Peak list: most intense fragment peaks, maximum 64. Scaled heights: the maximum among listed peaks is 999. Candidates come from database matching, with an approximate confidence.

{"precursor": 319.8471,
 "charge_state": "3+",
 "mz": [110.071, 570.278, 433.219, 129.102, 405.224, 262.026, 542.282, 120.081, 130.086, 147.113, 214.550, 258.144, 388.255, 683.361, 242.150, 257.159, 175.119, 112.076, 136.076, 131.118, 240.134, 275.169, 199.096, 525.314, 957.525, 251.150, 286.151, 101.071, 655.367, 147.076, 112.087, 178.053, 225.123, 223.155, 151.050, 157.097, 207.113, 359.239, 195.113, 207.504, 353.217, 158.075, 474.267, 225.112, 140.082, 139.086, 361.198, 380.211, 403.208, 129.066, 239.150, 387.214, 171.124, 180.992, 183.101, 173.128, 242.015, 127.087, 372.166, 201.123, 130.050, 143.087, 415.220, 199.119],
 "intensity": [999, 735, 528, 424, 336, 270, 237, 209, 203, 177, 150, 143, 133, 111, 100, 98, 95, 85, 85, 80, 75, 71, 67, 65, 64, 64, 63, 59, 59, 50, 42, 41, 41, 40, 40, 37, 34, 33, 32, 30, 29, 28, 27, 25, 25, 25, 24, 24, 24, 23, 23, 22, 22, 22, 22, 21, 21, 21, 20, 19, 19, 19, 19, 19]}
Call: (ac)-RSFHIQK
Probability: 45%
Lower-ranked matches: (ac)-RSFHLQK [45%]
The I/L forms fit the peaks equally well.
Neutral mass: 956.519 Da
Ion assignments (first sequence):
101.071 → imm(Q)
110.071 → imm(H)
112.087 → imm(R-NH3)
120.081 → imm(F)
129.102 → y(1)-H2O+
130.086 → y(1)-NH3+
147.113 → y(1)+
171.124 → a(1)+
199.119 → b(1)+
223.155 → internal HI-CO
242.150 → internal IQ
251.150 → internal HI
257.159 → y(2)-H2O+
258.144 → y(2)-NH3+
275.169 → y(2)+
286.151 → b(2)+
372.166 → internal SFH
380.211 → y(6)++
388.255 → y(3)+
405.224 → a(3)+
433.219 → b(3)+
525.314 → y(4)+
542.282 → a(4)+
570.278 → b(4)+
655.367 → a(5)+
683.361 → b(5)+
957.525 → p+

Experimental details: The origin of the sample is Nicotiana benthamiana. Sample conditions: material: leaf; extract: streptavidin-enriched biotinylated proteins; treatment: biotin labelling; method: Q Exactive HF, top7; pooled peak list. The protease here was trypsin. Peaks come from MaxQuant's processed lists, in which most multiply charged fragments are given as 1+.